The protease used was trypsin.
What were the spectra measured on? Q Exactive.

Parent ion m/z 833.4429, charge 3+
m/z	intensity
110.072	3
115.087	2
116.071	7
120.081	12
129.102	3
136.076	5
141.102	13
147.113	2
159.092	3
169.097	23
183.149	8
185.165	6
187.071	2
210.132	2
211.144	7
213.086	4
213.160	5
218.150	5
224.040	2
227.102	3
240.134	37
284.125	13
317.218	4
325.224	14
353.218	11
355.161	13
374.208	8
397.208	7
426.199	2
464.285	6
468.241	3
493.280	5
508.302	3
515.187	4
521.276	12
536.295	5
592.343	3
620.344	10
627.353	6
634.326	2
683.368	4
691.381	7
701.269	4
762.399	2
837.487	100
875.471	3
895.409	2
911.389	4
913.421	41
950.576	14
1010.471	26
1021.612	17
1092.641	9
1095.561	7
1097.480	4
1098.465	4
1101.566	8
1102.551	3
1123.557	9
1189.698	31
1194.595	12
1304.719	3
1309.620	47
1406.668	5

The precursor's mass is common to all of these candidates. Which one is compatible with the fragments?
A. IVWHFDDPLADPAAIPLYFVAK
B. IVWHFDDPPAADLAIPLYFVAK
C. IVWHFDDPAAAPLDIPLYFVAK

Option: A; peptide: IVWHFDDPLADPAAIPLYFVAK.

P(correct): 0.99
Peak annotations: [(110.072, "imm H"), (120.081, "imm F"), (129.102, "y1-H2O+"), (136.076, "imm Y"), (141.102, "internal-PA-CO"), (147.113, "y1+"), (159.092, "imm W"), (169.097, "internal-PA"), (183.149, "internal-PL-CO"), (185.165, "a2+"), (187.071, "internal-AD"), (211.144, "internal-PL"), (213.086, "internal-DP"), (213.160, "b2+"), (218.150, "y2+"), (240.134, "internal-PAA"), (284.125, "internal-ADP"), (317.218, "y3+"), (353.218, "internal-PAAI"), (355.161, "internal-ADPA"), (374.208, "internal-PLY"), (397.208, "internal-DPLA"), (464.285, "y4+"), (508.302, "a4+"), (515.187, "internal-HFDD"), (521.276, "internal-PLYF"), (536.295, "b4+"), (620.344, "internal-PLYFV"), (627.353, "y5+"), (683.368, "b5+"), (691.381, "internal-PLYFVA"), (837.487, "y7+"), (895.409, "b7-H2O+"), (913.421, "b7+"), (950.576, "y8+"), (1010.471, "b8+"), (1021.612, "y9+"), (1092.641, "y10+"), (1095.561, "a9+"), (1123.557, "b9+"), (1189.698, "y11+"), (1194.595, "b10+"), (1304.719, "y12+"), (1309.620, "b11+"), (1406.668, "b12+")]